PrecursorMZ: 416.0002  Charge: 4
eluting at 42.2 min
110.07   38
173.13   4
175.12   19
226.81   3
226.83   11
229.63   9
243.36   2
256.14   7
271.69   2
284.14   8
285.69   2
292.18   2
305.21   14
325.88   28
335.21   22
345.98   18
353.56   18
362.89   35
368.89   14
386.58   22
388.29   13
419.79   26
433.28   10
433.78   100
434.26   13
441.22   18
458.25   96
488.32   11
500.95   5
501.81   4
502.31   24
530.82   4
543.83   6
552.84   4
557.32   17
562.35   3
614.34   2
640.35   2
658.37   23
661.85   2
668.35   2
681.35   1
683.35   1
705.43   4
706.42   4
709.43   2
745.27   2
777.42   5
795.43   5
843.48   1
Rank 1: (+304.21)-EK(+304.21)HTVPWR, probability 99%
Molecular formula: C64[13C]14H123N17[15N]4O18 | Calculated mass: 1659.9706 Da | Precursor error: +0.7 ppm | Precursor neutral mass: 1659.972 Da | Residues whose order the peaks leave open: P6-W7
Ion assignments:
175.12 → y1
458.25 → y3
229.63 → y3 2+
557.32 → y4
658.37 → y5
795.43 → y6
434.26 → b1
433.78 → b2 2+
502.31 → b3 2+
335.21 → b3 3+
552.84 → b4 2+
368.89 → b4 3+
441.22 → y3-NH3
640.35 → y5-H2O
777.42 → y6-H2O
543.83 → b4-H2O 2+
256.14 → internal PW-CO
284.14 → internal PW
110.07 → H immonium
305.21 → whole tag

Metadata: Enzyme used for proteolysis: trypsin. Spectrometer: Orbitrap Fusion Lumos.